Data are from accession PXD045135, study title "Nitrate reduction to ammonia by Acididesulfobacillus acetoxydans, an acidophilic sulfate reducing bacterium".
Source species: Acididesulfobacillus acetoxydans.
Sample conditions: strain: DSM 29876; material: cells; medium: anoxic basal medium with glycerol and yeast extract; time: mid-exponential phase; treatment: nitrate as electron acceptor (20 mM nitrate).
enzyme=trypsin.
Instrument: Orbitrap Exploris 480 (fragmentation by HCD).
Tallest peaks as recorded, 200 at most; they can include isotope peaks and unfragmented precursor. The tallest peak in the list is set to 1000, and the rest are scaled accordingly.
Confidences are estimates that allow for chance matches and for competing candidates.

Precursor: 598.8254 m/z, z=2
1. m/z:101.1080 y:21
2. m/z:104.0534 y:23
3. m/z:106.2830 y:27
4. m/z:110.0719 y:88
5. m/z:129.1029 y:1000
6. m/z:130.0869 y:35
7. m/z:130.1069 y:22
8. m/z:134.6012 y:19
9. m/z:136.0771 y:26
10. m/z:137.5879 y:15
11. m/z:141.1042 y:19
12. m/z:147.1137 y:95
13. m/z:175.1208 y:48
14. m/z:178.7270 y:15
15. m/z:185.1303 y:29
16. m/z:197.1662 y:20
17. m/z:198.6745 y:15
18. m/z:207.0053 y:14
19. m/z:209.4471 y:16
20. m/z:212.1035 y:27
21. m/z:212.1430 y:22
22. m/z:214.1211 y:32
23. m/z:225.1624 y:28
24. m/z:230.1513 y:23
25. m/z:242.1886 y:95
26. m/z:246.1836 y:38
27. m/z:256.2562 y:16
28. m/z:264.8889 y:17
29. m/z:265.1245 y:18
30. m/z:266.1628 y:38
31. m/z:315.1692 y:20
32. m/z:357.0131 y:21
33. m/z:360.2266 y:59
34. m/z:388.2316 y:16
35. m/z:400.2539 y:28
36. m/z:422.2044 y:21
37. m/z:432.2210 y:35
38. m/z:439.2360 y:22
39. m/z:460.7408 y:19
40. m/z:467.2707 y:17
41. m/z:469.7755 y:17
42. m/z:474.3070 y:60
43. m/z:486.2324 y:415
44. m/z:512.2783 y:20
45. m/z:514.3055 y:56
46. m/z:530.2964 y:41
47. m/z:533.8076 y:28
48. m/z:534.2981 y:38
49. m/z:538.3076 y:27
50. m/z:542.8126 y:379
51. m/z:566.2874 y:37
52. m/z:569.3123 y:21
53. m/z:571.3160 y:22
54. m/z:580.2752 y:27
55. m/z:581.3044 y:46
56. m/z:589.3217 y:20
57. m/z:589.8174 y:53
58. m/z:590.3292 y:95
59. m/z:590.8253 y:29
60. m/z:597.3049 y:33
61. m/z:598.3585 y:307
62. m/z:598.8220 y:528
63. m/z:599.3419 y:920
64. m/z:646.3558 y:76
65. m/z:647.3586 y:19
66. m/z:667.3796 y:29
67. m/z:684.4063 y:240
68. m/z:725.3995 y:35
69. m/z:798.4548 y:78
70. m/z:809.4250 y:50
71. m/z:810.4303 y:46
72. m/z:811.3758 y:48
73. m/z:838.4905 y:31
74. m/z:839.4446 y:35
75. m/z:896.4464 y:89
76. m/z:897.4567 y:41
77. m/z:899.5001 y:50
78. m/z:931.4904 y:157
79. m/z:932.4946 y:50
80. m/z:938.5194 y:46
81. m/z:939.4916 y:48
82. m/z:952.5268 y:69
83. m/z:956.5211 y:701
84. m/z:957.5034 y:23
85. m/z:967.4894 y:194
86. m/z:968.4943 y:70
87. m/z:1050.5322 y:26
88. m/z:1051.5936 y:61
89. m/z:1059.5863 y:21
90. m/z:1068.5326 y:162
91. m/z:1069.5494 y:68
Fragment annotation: 175.1208: y1 | 474.3070: y4 | 589.3217: y5 | 646.3558: y6 | 809.4250: y7 | 896.4464: y8 | 967.4894: y9 | 1068.5326: y10 | 230.1513: b2 | 571.3160: y5-H2O | 315.1692: y6-NH3 2+ | 1050.5322: y10-H2O | 212.1430: b2-H2O | 101.1080: a1 | 589.8174: precursor-H2O 2+ | 598.8220: precursor 2+ | 136.0771: Y immonium | 647.3586: y6 iso1 | 810.4303: y7 iso1 | 897.4567: y8 iso1 | 968.4943: y9 iso1
Proposed peptide: KTASYGDTVVR, fairly confident
Modifications: none; Chemical formula: C51H85N15O18; Theoretical neutral mass: 1195.6197 Da; Explained intensity: 20%; Bonds covered: 8 of 10; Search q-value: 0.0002; Protein match: Phosphatidylethanolamine N-methyltransferase (DEACI_0852, A0A8S0W9N7); Taxon: Acididesulfobacillus acetoxydans
Further peaks fit a co-eluting peptide: LKGTNPNINVK/2 at m/z 599.35, with 147.1137: y1 | 242.1886: b2 | 246.1836: y2 | 360.2266: y3 | 514.3055: b5 | 684.4063: y6 | 725.3995: b7 | 798.4548: y7 | 899.5001: y8 | 952.5268: b9 | 956.5211: y9 | 1051.5936: b10